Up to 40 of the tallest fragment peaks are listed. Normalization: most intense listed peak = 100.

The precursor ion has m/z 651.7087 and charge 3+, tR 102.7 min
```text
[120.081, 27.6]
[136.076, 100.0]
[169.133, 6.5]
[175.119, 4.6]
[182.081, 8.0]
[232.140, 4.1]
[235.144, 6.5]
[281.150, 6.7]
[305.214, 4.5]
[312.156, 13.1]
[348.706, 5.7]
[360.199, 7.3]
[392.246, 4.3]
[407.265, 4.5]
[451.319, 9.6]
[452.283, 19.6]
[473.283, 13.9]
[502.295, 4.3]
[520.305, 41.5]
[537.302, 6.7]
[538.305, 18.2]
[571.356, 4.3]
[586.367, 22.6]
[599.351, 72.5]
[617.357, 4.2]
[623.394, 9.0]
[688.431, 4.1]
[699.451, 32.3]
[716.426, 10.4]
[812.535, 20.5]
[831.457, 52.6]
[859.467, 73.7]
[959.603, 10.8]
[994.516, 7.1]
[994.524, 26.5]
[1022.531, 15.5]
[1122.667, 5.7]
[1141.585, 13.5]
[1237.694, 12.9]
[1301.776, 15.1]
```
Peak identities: y1 +R at 175.119 | y2 +G at 232.140 | y3 +Q at 360.199 | y4 +L at 473.283 | y5 +I at 586.367 | y6 +L at 699.451 | y7 +I at 812.535 | y8 +F at 959.603 | y9 +Y at 1122.667 | y10 +D at 1237.694 | b1 +(+304.21)-S at 392.246 | b2 +Q at 520.305 | b3 +P at 617.357 | b4 +V at 716.426 | b5 +D at 831.457 | b6 +Y at 994.516 | b7 +F at 1141.585 | b2-H2O at 502.295 | b3-H2O at 599.351 | a4 at 688.431 | PVD internal at 312.156 | immonium F at 120.081 | immonium Y at 136.076 | intact tag at 305.214
Best candidate: (+304.21)-SQPVDYFILILQGR, 0.99
Molecular formula: C85[13C]7H146N20[15N]2O24
Calculated monoisotopic mass: 1952.1056 Da
Source protein: Metal transporter (Cnnm3, D4ACK7)
Species: Rattus norvegicus
Residues the ladder does not order: none

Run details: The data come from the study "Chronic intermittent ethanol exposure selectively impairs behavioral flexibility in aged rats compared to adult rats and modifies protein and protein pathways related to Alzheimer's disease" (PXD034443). The biological source of the sample is Rattus norvegicus. Recorded for this sample: material: hippocampus; time: young adult (8 weeks old at start); tmt mix: ethanol gavage and water gavage rats; fraction: 20. The digestion used trypsin. The instrument used was Q Exactive HF.